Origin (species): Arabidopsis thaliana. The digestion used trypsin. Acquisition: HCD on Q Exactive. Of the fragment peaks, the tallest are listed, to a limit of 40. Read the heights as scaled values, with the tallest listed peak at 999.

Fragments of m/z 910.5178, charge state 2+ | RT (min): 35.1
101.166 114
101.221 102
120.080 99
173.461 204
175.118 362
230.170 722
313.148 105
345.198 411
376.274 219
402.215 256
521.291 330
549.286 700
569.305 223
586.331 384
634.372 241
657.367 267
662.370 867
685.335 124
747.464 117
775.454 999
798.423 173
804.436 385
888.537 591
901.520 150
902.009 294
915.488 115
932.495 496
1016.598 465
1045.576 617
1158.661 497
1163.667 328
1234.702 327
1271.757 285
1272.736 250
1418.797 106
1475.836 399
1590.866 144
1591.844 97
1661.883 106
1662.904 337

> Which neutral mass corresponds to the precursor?
In daltons, 1819.021, from (m/z − 1.00728) × 2.

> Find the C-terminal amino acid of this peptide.
The residue is arginine (R).

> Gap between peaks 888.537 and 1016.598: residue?
Difference 128.061, in line with glutamine (Q) (residue mass 128.059).

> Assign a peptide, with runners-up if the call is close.
(+229.16)-DGFLLLQFAPSAGVR
ID confidence: 99%

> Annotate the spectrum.
  120.08 imm(F)
  175.12 y1
  230.17 cleaved tag
  313.15 int(PSAG)
  345.20 b1
  402.22 b2
  521.29 a3
  549.29 b3
  569.31 y6-17
  586.33 y6
  634.37 a4
  657.37 y7
  662.37 b4
  747.46 a5
  775.45 b5
  804.44 y8
  888.54 b6
  901.52 p-18^2
  902.01 p-17^2
  932.50 y9
  1016.60 b7
  1045.58 y10
  1158.66 y11
  1163.67 b8
  1234.70 b9
  1271.76 y12
  1418.80 b11
  1475.84 y14

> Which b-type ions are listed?
b1, b2, b3, b4, b5, b6, b7, b8, b9 and b11.

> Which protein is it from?
Single-stranded DNA-binding protein WHY1, chloroplastic (WHY1, Q9M9S3), residues 116 to 130.

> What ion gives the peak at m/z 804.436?
At m/z 804.436 the ion is y8, which denotes the last 8 residues (FAPSAGVR), charge 1+.

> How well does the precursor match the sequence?
Theoretical m/z = 910.5170, thus error = +0.8 ppm.